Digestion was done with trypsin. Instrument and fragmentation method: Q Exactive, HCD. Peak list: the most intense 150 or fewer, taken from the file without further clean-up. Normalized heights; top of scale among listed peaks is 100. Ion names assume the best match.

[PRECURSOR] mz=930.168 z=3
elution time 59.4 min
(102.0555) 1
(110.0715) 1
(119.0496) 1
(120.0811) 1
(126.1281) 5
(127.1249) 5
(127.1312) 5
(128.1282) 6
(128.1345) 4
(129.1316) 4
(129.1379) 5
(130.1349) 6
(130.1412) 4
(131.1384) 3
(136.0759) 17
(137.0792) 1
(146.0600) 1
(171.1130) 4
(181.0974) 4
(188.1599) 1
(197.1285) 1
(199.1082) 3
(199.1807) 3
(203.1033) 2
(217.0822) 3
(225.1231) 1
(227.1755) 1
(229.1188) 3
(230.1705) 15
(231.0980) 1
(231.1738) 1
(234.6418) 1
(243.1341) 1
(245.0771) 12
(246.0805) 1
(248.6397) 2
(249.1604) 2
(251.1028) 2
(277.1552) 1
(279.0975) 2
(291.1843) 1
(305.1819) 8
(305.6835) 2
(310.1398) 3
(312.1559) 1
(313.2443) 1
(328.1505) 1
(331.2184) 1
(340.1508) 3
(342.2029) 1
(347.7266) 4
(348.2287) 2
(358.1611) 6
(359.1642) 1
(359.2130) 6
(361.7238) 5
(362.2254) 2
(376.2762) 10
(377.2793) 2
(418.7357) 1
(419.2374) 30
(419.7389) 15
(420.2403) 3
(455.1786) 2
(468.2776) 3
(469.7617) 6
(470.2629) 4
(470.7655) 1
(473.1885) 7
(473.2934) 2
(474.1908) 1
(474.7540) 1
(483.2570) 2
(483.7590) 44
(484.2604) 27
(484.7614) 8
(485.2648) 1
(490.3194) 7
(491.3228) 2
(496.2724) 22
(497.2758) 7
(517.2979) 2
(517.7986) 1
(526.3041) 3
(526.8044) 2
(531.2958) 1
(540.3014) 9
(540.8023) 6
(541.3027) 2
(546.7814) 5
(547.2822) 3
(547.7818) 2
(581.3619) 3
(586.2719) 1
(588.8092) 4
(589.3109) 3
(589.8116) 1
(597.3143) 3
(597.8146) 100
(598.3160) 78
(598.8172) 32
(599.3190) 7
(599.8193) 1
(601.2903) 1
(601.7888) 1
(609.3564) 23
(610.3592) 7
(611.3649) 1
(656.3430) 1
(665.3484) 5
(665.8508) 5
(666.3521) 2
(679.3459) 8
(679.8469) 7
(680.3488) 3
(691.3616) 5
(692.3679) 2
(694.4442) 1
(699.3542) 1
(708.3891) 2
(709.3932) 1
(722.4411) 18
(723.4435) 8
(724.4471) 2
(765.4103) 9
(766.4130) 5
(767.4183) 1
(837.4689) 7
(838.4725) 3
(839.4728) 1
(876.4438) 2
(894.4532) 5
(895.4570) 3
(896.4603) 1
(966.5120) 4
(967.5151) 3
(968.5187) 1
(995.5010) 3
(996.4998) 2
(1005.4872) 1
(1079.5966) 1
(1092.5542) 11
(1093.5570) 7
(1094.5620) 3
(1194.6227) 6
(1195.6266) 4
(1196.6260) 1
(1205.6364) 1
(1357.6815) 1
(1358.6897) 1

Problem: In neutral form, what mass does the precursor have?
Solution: Computed: 2787.482 Da. Method: (m/z − 1.00728) × 3.

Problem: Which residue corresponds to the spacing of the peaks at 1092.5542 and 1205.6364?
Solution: A gap of 113.0822 fits leucine or isoleucine (L/I), residue mass 113.0841.

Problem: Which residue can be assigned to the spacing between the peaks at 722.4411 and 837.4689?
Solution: A residue mass of 115.0269, that of aspartate (D), matches the observed gap of 115.0278.

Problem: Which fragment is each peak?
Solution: 102.06 (imm(E)), 110.07 (imm(H)), 126.13 (reporter), 127.12 (reporter), 127.13 (reporter), 128.13 (reporter), 128.13 (reporter), 129.13 (reporter), 129.14 (reporter), 130.13 (reporter), 130.14 (reporter), 131.14 (reporter), 136.08 (imm(Y)), 137.08 (imm(Y) iso1), 171.11 (internal-PT-CO), 181.10 (internal-PT-H2O), 199.11 (internal-PT), 199.18 (internal-LI-CO), 203.10 (internal-TE-CO), 217.08 (internal-DE-CO), 225.12 (internal-EL-H2O), 227.18 (internal-LI), 229.12 (internal-ID), 230.17 (whole tag), 231.10 (internal-TE), 231.17 (whole tag iso1), 243.13 (internal-EL), 245.08 (internal-DE), 246.08 (internal-DE iso1), 248.64 (b2 2+), 249.16 (internal-YI-CO), 251.10 (internal-DY-CO), 277.16 (internal-YI), 279.10 (internal-DY), 305.18 (b3 2+), 305.68 (b3 2+ iso1), 310.14 (internal-PTE-H2O), 328.15 (internal-PTE), 331.22 (a1), 340.15 (internal-IDE-H2O), 342.20 (internal-LID), 358.16 (internal-IDE), 359.16 (internal-IDE iso1), 359.21 (b1), 361.72 (b4 2+), 362.23 (b4 2+ iso1), 376.28 (y1), 377.28 (y1 iso1), 419.24 (b5 2+), 419.74 (b5 2+ iso1), 420.24 (b5 2+ iso2), 468.28 (a2), 473.19 (internal-DELD), 473.29 (y2-NH3), 474.19 (internal-DELD iso1), 474.75 (b6-H2O 2+), 483.76 (b6 2+), 484.26 (b6 2+ iso1), 484.76 (b6 2+ iso2), 485.26 (b6 2+ iso3), 490.32 (y2), 491.32 (y2 iso1), 496.27 (b2), 497.28 (b2 iso1), 531.30 (b7-H2O 2+), 540.30 (b7 2+), 540.80 (b7 2+ iso1), 541.30 (b7 2+ iso2), 546.78 (y7 2+), 547.28 (y7 2+ iso1), 547.78 (y7 2+ iso2), 581.36 (a3), 588.81 (b8-H2O 2+), 589.31 (b8-H2O 2+ iso1), 589.81 (b8-H2O 2+ iso2), 597.81 (b8 2+), 598.32 (b8 2+ iso1), 598.82 (b8 2+ iso2), 599.32 (b8 2+ iso3), 609.36 (b3), 610.36 (b3 iso1), 611.36 (b3 iso2), 679.35 (b9 2+), 679.85 (b9 2+ iso1), 680.35 (b9 2+ iso2), 691.36 (y3-NH3), 692.37 (y3-NH3 iso1), 694.44 (a4), 708.39 (y3), 709.39 (y3 iso1), 722.44 (b4), 723.44 (b4 iso1), 724.45 (b4 iso2), 765.41 (y4), 766.41 (y4 iso1), 767.42 (y4 iso2), 837.47 (b5), 838.47 (b5 iso1), 839.47 (b5 iso2), 876.44 (y5-H2O), 894.45 (y5), 895.46 (y5 iso1), 896.46 (y5 iso2), 966.51 (b6), 967.52 (b6 iso1), 968.52 (b6 iso2), 995.50 (y6), 996.50 (y6 iso1), 1079.60 (b7), 1092.55 (y7), 1093.56 (y7 iso1), 1094.56 (y7 iso2), 1194.62 (b8), 1195.63 (b8 iso1), 1196.63 (b8 iso2), 1205.64 (y8), 1357.68 (b9), 1358.69 (b9 iso1)

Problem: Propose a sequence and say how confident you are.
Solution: [TMT6plex]-EHLIDELDYILLPTEGW[Dioxidation]NK[TMT6plex], 0.90

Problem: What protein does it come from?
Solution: Ubiquitin carboxyl-terminal hydrolase 15 (Usp15, Q8R5H1), residues 81 to 99.

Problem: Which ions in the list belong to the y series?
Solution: y1, y2, y3, y4, y5, y6, y7 and y8.

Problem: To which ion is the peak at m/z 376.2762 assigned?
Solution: The peak at m/z 376.2762 is y1: the last residue (K), charge 1+.

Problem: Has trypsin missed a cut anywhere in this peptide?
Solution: No missed sites.